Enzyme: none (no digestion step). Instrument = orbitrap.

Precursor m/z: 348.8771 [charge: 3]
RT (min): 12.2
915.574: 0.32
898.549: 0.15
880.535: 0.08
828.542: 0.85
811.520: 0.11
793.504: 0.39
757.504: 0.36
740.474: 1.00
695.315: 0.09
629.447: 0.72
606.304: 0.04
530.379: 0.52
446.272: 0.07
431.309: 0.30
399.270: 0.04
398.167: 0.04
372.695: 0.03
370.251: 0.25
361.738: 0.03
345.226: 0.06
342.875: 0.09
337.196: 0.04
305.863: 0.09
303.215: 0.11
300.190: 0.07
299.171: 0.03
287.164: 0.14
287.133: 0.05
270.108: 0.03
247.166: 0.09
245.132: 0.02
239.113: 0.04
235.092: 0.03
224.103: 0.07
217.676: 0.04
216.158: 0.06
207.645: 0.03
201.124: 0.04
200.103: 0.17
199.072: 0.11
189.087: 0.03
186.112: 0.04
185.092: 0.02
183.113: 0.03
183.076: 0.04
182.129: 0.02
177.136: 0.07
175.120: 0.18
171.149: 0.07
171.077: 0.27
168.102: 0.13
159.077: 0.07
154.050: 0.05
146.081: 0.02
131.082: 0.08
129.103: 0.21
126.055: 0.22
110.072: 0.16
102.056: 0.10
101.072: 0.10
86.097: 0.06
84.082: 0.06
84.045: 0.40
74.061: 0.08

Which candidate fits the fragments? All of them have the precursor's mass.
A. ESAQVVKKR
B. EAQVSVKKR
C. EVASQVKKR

A: ESAQVVKKR. Totals of matched b and y ions: 9 for A, 6 for B and 6 for C.

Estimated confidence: very strong
Fragment annotation: 84.045 is Imm-E-H2O; 84.082 is Imm-K-NH3; 101.072 is Imm-Q; 102.056 is a1; 131.082 is int(SA-CO); 159.077 is int(SA); 175.120 is y1; 189.087 is a2; 199.072 is b2-H2O; 200.103 is int(AQ); 207.645 is y3-NH3 2+; 216.158 is y3 2+; 270.108 is b3-H2O; 287.133 is int(SAQ); 299.171 is int(AQV); 303.215 is y2; 305.863 is y8 3+; 342.875 is prec-H2O 3+; 398.167 is b4-H2O; 431.309 is y3; 530.379 is y4; 629.447 is y5; 740.474 is y6-NH3; 757.504 is y6; 811.520 is y7-NH3; 828.542 is y7; 898.549 is y8-NH3; 915.574 is y8